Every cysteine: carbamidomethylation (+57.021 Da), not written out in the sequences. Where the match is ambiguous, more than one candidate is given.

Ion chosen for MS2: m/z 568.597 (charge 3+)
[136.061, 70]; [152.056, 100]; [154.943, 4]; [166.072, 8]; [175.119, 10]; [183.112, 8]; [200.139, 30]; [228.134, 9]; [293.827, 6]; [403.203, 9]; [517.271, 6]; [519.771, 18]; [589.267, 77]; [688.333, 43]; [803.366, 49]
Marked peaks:
m/z 175.119: y1
m/z 403.203: y3
m/z 589.267: y5
m/z 688.333: y6
m/z 803.366: y7
m/z 228.134: b2
m/z 200.139: a2
Shortlist:
1) NLGTNQCLDVGENNR - good, 90%
Molecular formula: C66H110N24O27S | Monoisotopic mass: 1702.7693 Da | Bond coverage: 6 of 14 | Protein match: Polypeptide N-acetylgalactosaminyltransferase 6 (GALNT6, Q8NCL4) | Protein positions: 503-517 | Organism: Homo sapiens | Residues whose order the peaks leave open: N1-L2, G3-L8, G11-E12

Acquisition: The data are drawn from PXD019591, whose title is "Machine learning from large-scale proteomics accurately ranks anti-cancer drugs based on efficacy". Taxon: Homo sapiens. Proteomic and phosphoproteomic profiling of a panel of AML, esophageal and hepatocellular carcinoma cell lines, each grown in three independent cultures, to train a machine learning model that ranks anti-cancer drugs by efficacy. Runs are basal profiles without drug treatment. Sample conditions: material: cancer cell line. The proteins were cleaved with trypsin. These spectra were measured on Q Exactive Plus.